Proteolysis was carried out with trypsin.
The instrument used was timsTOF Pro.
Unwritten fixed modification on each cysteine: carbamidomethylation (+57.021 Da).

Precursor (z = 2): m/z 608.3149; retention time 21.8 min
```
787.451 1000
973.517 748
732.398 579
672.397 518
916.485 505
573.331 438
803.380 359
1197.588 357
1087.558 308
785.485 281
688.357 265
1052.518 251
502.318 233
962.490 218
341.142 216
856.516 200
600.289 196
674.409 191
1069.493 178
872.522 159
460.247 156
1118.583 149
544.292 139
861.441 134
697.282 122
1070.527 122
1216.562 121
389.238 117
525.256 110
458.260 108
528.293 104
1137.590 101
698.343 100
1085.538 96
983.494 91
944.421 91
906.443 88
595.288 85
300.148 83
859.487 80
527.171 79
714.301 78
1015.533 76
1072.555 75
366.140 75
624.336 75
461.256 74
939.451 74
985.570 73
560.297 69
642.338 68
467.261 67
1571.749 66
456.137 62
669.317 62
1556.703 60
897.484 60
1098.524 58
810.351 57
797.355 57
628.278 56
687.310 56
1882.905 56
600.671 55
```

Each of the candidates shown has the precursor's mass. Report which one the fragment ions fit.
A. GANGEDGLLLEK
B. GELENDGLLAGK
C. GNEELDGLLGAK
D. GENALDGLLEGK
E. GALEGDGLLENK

(A)
Matched b and y ions: 7 for A, 1 for B, 1 for C, 1 for D and 2 for E.

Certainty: 99%
Peak assignments: y3 389.238, y4 502.318, b6-NH3 527.171, b8-NH3 697.282, b8 714.301, y7 787.451, b9-NH3 810.351, y8 916.485, y9 973.517, y10-NH3 1070.527, y10 1087.558